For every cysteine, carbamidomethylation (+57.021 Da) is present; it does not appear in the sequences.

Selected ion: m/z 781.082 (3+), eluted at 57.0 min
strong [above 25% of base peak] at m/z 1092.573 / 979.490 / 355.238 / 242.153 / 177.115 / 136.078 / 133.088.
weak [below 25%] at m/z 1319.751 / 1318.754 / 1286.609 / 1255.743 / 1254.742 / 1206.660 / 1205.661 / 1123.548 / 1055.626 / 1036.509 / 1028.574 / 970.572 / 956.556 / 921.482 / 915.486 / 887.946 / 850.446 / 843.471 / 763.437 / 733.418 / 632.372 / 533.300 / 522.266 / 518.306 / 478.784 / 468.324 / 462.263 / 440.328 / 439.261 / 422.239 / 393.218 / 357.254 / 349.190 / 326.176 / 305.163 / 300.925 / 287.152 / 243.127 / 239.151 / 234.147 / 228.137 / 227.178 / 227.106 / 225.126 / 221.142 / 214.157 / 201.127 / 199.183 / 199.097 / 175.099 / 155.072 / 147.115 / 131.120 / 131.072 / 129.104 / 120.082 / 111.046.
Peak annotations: 147.12 (y1+ +K), 234.15 (y2+ +S), 462.26 (y4+ +DI), 533.30 (y5+ +A), 632.37 (y6+ +V), 733.42 (y7+ +T), 921.48 (y9+ +GM), 1036.51 (y10+ +D), 1123.55 (y11+ +S), 1286.61 (y12+ +Y), 518.31 (b4+), 843.47 (b7+ +PEV), 422.24 (b7++), 956.56 (b8+ +L), 478.78 (b8++), 1055.63 (b9+ +V), 129.10 (y1-H2O+), 326.18 (internal PEV), 439.26 (internal LPEV), 120.08 (immonium F), 136.08 (immonium Y)
Candidate: FKELPEVLVYSDGMTVADISK
Probability correct: 50%
Next best: FKELPEVLVYSDGMTVADLSK (50%)
Precursor neutral mass: 2340.224 Da
Another precursor seems to contribute: LQLLIESQLEM[Oxidation]VK, charge 2, m/z 780.45; its peaks: 242.15 (b2+), 355.24 (b3+), 393.22 (y3+), 468.32 (b4+), 522.27 (y4+), 850.45 (y7+), 979.49 (y8+), 1092.57 (y9+), 1205.66 (y10+)

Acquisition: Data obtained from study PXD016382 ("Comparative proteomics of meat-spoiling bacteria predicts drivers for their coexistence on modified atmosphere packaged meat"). Experimental condition: material: bacterial cells; medium: meat simulation medium; time: exponential growth phase. Protease used: trypsin. Fragmentation by HCD; spectra measured on Q Exactive HF-X.